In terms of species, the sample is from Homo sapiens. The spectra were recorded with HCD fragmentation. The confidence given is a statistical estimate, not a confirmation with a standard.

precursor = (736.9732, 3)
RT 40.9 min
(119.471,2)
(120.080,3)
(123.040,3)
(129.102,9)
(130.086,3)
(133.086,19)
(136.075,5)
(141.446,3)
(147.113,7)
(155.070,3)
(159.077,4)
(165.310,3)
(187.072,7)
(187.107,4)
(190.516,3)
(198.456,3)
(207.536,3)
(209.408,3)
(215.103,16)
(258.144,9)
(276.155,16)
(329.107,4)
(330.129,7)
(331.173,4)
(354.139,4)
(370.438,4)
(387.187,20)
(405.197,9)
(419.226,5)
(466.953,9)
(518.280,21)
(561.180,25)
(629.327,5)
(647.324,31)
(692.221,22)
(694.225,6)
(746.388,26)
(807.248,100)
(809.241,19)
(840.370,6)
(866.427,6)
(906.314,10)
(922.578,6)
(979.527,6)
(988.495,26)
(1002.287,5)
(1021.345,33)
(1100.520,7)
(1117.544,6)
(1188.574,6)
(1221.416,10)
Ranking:
1) [Acetyl]-MNADM[Oxidation]DAVDAENQVELEEK 0.50
2) [Acetyl]-M[Oxidation]NADMDAVDAENQVELEEK 0.40
The doubt is over which residue is modified.
Protein match: Short coiled-coil protein (SCOC, Q9UIL1) | Taxon: Homo sapiens
Fragment ions (best match):
y1-18: 129.102
y1-17: 130.086
y1: 147.113
y2-18: 258.144
y2: 276.155
y3-18: 387.187
y3: 405.197
y4: 518.280
y5: 647.324
y6: 746.388
y8: 988.495
b9: 1021.345
y9-17: 1100.520
y9: 1117.544
y10: 1188.574
b11: 1221.416